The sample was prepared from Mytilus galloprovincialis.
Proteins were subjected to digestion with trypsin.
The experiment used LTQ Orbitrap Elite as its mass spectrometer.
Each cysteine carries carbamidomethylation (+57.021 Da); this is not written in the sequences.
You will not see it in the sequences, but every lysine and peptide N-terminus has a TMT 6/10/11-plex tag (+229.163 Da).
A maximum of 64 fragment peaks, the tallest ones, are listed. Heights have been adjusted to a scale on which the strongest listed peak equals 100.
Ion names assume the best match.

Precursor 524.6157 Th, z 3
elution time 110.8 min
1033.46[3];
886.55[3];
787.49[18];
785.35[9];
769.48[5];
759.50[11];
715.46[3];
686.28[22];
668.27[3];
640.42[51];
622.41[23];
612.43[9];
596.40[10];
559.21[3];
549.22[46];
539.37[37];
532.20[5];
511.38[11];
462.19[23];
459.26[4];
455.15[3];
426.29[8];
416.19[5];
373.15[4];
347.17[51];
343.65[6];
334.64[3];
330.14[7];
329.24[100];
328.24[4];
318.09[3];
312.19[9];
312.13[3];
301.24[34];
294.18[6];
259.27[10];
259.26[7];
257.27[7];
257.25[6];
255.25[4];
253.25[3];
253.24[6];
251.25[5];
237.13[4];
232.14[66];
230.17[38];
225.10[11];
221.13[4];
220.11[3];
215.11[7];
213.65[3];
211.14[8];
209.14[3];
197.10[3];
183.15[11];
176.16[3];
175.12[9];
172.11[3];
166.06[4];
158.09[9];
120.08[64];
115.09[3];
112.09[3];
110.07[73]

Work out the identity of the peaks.
- y1, 175.12
- y2, 232.14
- y3, 347.17
- y4, 462.19
- y5, 549.22
- y6, 686.28
- y6^2+, 343.65
- y7, 785.35
- y9, 1033.46
- b1, 329.24
- b2, 426.29
- b3, 539.37
- b4, 640.42
- b5, 787.49
- b6, 886.55
- y1-17, 158.09
- y2-17, 215.11
- y3-17, 330.14
- y5-17, 532.20
- y6-18, 668.27
- y6-18^2+, 334.64
- b4-18, 622.41
- b5-18, 769.48
- a1, 301.24
- a3, 511.38
- a4, 612.43
- a5, 759.50
- internal-PL-28, 183.15
- internal-HS-28, 197.10
- internal-VH-28, 209.14
- internal-PL, 211.14
- internal-HS, 225.10
- internal-VH, 237.13
- internal-PLT-18, 294.18
- internal-PLT, 312.19
- internal-SN[Deamidated]D, 318.09
- internal-HSN[Deamidated]D, 455.15
- internal-PLTF, 459.26
- imm H, 110.07
- imm R-17, 112.09
- imm F, 120.08
- cleaved tag, 230.17

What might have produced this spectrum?
VPLTFVHSN[Deamidated]DGR 99%

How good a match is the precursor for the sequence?
Theoretical m/z = 524.6175, thus error = -3.4 ppm.